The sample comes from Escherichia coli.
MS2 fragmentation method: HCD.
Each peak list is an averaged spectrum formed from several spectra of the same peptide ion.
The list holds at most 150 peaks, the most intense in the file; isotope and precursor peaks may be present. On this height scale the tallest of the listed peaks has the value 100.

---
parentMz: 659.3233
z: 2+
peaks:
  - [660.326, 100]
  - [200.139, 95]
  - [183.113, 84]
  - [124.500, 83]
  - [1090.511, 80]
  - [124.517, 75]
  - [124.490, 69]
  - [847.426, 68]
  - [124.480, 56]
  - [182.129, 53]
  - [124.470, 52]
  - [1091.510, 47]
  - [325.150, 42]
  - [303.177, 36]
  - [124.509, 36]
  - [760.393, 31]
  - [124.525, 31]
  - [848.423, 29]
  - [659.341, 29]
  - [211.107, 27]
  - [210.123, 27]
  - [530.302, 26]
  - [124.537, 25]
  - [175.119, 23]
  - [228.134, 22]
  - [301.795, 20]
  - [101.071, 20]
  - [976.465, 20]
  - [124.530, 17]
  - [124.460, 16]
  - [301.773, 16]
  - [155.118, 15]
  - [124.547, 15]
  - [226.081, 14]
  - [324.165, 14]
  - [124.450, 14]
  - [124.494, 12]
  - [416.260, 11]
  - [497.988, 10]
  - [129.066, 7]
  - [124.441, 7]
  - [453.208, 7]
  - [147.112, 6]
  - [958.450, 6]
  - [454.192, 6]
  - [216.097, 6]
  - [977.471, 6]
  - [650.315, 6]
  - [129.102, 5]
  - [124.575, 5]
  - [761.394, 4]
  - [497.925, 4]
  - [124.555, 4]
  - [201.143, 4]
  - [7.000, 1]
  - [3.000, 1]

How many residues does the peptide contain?
It contains 12 residues.

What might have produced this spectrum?
1. QVNESTENIGAR (confidence 99%)

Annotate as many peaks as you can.
175.119 → y1 +R
303.177 → y3 +GA
416.260 → y4 +I
530.302 → y5 +N
760.393 → y7 +TE
847.426 → y8 +S
976.465 → y9 +E
1090.511 → y10 +N
228.134 → b2 +QV
958.450 → y9-H2O
210.123 → b2-H2O
211.107 → b2-NH3
324.165 → b3-H2O
325.150 → b3-NH3
453.208 → b4-H2O
454.192 → b4-NH3
101.071 → a1
200.139 → a2
650.315 → prec-H2O++
129.066 → GA internal
201.143 → a2 M+1
761.394 → y7 M+1
848.423 → y8 M+1
977.471 → y9 M+1
1091.510 → y10 M+1

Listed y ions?
y1, y3, y4, y5, y7, y8, y9 and y10.

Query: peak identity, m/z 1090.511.
Peak at m/z 1090.511, assigned y10: the last 10 residues (NESTENIGAR), charge 1+.

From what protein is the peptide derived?
ATP-dependent protease ATPase subunit HslU (hslU, P0A6H5), residues 382 to 393.

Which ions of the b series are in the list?
b2.